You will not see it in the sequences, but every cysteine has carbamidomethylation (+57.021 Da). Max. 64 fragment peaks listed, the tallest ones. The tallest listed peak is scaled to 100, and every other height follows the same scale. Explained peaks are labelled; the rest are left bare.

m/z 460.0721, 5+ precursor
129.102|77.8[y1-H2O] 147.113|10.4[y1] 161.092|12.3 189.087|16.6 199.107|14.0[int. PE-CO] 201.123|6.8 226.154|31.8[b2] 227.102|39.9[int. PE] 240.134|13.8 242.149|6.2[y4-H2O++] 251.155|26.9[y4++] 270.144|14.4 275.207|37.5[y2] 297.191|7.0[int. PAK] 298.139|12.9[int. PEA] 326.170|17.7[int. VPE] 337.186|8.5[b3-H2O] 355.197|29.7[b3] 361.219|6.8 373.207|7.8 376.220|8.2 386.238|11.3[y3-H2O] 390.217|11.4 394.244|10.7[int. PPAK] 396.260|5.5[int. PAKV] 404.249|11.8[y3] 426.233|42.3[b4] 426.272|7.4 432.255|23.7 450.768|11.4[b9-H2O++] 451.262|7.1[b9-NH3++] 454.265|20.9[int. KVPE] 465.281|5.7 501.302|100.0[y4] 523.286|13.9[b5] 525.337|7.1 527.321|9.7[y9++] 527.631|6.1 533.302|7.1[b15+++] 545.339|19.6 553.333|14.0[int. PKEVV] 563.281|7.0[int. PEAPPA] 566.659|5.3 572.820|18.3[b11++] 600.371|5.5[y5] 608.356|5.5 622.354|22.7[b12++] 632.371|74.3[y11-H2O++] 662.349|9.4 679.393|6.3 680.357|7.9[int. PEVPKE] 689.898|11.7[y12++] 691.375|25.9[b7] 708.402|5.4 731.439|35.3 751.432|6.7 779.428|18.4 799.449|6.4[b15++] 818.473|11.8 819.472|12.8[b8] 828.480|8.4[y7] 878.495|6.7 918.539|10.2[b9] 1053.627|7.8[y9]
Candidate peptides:
1. KPEAPPAKVPEVPKEVVPEKK - near certain
Molecular formula: C106H178N26O30 | Calculated monoisotopic mass: 2295.3202 Da | Precursor mass error: +1.7 ppm | Protein: Titin (TTN, Q8WZ42) | Position in protein: 11668-11688 | Neutral mass: 2295.324 Da

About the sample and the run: Taxonomy: Homo sapiens. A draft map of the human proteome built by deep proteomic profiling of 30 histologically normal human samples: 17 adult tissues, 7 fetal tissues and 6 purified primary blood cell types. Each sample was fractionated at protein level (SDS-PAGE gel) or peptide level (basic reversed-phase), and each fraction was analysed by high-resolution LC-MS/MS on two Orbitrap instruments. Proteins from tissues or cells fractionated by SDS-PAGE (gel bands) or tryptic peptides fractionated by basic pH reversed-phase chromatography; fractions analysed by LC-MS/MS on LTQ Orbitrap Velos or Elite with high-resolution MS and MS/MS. Digestion was done with trypsin. The experiment used HCD for fragmentation.